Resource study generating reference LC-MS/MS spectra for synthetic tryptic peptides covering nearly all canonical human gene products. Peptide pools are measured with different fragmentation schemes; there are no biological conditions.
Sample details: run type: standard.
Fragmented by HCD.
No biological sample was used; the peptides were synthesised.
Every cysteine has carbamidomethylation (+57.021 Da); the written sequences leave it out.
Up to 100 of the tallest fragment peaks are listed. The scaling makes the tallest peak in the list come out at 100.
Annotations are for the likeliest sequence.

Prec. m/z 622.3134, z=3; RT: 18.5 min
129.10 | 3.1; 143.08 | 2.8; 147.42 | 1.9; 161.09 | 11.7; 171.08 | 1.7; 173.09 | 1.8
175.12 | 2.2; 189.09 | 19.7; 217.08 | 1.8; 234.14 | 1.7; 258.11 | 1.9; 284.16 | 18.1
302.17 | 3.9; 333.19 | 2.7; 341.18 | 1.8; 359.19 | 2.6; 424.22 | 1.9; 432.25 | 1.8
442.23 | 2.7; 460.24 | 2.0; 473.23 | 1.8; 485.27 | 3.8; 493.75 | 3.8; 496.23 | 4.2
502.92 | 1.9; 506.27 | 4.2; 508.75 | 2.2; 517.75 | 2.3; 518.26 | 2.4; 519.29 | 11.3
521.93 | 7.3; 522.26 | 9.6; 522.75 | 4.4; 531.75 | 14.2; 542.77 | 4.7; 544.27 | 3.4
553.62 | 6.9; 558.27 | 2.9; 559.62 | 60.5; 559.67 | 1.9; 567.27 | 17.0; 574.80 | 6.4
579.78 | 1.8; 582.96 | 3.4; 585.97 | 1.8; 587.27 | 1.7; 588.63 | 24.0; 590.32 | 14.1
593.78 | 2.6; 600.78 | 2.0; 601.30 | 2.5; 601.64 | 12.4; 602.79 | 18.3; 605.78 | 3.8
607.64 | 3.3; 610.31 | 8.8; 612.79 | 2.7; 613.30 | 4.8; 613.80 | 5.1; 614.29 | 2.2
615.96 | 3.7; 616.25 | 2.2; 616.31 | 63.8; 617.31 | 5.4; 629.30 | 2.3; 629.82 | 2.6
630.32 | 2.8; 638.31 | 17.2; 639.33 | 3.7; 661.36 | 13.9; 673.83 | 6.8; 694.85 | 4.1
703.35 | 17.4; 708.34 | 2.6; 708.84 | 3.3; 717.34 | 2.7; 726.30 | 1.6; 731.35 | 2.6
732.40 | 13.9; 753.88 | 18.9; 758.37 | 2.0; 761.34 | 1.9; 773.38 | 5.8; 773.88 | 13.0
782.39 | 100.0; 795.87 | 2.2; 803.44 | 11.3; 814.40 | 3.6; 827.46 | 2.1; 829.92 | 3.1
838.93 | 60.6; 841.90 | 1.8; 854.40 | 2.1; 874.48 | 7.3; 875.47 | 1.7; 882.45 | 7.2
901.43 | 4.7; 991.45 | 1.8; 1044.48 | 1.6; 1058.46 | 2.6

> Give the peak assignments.
y1 = 175.12, y3 = 333.19, y4 = 432.25, y5 = 519.29, y6 = 590.32, y7 = 661.36, y8 = 732.40, y9 = 803.44, y10 = 874.48, y11++ = 506.27, y12++ = 574.80, y14++ = 703.35, y15++ = 753.88, y16++ = 782.39, y16+++ = 521.93, y17++ = 838.93, y17+++ = 559.62, y18++ = 882.45, y18+++ = 588.63, b2 = 189.09, b3 = 302.17, b4 = 359.19, b5 = 460.24, b7 = 717.34, b8 = 854.40, b9 = 991.45, b9++ = 496.23, b10++ = 531.75, b11++ = 567.27, b12++ = 602.79, b13++ = 638.31, b14++ = 673.83, y13-H2O++ = 629.82, y13-NH3++ = 630.32, y16-H2O++ = 773.38, y17-H2O++ = 829.92, b2-H2O = 171.08, b3-H2O = 284.16, b4-H2O = 341.18, b5-H2O = 442.23, b10-H2O = 1044.48, b10-H2O++ = 522.75, b11-H2O++ = 558.27, b12-H2O++ = 593.78, b13-H2O++ = 629.30, b15-H2O++ = 708.34, b16-NH3++ = 758.37, a2 = 161.09, precursor-H2O+++ = 616.31, internal AA = 143.08, internal EQ = 258.11, y16+++ M+1 = 522.26, b15-H2O++ M+1 = 708.84

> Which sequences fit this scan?
1) TSLGTEQHHAAAAASVASR (0.99)